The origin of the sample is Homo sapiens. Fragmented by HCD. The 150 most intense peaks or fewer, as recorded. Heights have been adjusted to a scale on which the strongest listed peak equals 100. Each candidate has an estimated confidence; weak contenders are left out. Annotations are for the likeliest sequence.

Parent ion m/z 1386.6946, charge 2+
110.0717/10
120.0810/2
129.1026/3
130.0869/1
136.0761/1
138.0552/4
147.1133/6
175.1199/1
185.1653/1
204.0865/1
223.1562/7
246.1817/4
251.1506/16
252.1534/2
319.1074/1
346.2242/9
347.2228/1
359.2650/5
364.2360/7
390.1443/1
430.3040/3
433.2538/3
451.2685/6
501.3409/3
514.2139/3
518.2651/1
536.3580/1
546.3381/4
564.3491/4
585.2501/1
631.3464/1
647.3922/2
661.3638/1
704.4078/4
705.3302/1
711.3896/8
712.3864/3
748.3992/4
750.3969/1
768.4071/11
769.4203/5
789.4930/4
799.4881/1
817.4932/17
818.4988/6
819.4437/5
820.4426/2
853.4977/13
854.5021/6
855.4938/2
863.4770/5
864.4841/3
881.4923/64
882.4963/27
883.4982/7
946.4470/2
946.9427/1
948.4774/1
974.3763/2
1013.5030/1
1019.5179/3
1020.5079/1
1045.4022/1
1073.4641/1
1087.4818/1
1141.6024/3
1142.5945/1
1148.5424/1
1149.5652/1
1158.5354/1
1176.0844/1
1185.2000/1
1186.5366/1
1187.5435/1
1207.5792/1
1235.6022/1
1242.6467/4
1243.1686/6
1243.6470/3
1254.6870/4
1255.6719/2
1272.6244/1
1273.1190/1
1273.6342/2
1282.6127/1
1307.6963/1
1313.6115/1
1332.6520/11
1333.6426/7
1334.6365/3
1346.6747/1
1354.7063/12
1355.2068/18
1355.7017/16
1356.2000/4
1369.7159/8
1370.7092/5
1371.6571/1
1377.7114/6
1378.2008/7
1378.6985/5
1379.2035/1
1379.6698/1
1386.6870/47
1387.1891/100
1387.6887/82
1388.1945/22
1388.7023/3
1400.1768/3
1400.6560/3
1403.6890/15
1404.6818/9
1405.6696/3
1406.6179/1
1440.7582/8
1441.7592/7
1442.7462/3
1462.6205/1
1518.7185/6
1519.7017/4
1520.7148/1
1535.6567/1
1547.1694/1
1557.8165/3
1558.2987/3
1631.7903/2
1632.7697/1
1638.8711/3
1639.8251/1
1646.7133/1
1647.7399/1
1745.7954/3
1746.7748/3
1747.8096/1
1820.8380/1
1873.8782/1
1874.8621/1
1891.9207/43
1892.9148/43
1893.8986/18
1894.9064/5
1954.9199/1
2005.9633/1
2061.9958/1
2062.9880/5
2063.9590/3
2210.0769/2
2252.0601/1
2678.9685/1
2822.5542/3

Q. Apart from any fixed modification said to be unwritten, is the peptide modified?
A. Yes. What should be reported: oxidation on M6 and carbamidomethylation on C21.

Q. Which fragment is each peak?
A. y1 +K 147.11; y2 +V 246.18; y3 +L 359.27; y4 +A 430.30; y5 +A 501.34; y6 +C[+57.0215] 661.36; y7 +S 748.40; y8 +A 819.44; y9 +E 948.48; y10 +A 1019.52; y11 +E 1148.54; y12 +S 1235.60; y13 +P 1332.65; y14 +A 1403.69; y15 +D 1518.72; y16 +L 1631.79; y18 +PY 1891.92; y18^2 946.45; y20 +GI 2062.00; b2 +HL 251.15; b3 +L 364.24; b4 +S 451.27; b5 +L 564.35; b6 +M[+15.9949] 711.39; b7 +G 768.41; b8 +I 881.49; b10 +PY 1141.60; b11 +L 1254.69; b12 +D 1369.72; b13 +A 1440.76; b14^2 +P 769.42; b23^2 1207.58; y1-H2O 129.10; y1-NH3 130.09; y18-H2O 1873.88; b3-H2O 346.22; b4-H2O 433.25; b5-H2O 546.34; b6-CH4SO 647.39; b7-CH4SO 704.41; b7-H2O 750.40; b8-CH4SO 817.49; b8-H2O 863.48; a2 223.16; a5 536.36; a8 853.50; precursor-CH4SO^2 1354.71; precursor-H2O^2 1377.71; int. ASC[+57.0215] 319.11; int. ASC[+57.0215]A 390.14; int. PSEAE 514.21; int. PSEAEA 585.25; imm H 110.07; imm Y 136.08; b2 iso1 252.15; b6 iso1 712.39; b8-CH4SO iso1 818.50; y8 iso1 820.44; a8 iso1 854.50; b8-H2O iso1 864.48; b8 iso1 882.50; b8 iso2 883.50; y18^2 iso1 946.94; precursor-CH4SO^2 iso1 1355.21; precursor-CH4SO^2 iso2 1355.70; precursor-CH4SO^2 iso3 1356.20; b12 iso1 1370.71; y14 iso1 1404.68; b13 iso1 1441.76; y18 iso1 1892.91

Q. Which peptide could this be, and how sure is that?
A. HLLSLM[+15.9949]GIPYLDAPSEAEASC[+57.0215]AALVK - 99%

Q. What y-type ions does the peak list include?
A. y1, y2, y3, y4, y5, y6, y7, y8, y9, y10, y11, y12, y13, y14, y15, y16, y18 and y20.

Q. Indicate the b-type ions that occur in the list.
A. b2, b3, b4, b5, b6, b7, b8, b10, b11, b12, b13, b14 and b23.

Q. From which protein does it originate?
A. Flap endonuclease 1 (FEN1, P39748), residues 143 to 168.

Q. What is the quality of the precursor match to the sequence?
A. The error is -4.6 ppm relative to the theoretical m/z of 1386.7010.